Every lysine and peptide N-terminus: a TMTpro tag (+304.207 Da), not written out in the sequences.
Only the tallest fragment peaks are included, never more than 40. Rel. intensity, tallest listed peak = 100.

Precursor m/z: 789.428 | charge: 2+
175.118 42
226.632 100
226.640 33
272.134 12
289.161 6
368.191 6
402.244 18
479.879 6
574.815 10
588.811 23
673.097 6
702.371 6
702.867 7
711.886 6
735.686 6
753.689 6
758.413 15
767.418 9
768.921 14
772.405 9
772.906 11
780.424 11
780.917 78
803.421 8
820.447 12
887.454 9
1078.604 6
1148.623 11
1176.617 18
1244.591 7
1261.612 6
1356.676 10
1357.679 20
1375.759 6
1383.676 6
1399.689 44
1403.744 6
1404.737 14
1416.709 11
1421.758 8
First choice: TREEINELNR
Certainty: very strong
Calculated monoisotopic mass: 1576.8494 Da; Bonds covered: 5 of 9
Peak assignments: 175.118 (y1), 272.134 (y2-NH3), 289.161 (y2), 402.244 (y3), 588.811 (b7++), 702.371 (b9++), 702.867 (b9++ isotope), 758.413 (y6), 780.424 (precursor-H2O++), 780.917 (precursor-NH3++), 803.421 (b4-NH3), 820.447 (b4), 887.454 (y7), 1148.623 (a7), 1176.617 (b7), 1403.744 (b9)

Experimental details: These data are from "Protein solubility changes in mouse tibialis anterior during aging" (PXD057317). The specimen is from Mus musculus. Experimental condition: material: tibialis anterior muscle; fraction: 30. Proteins were subjected to digestion with trypsin. How were the spectra acquired? On Orbitrap Exploris 480, using HCD.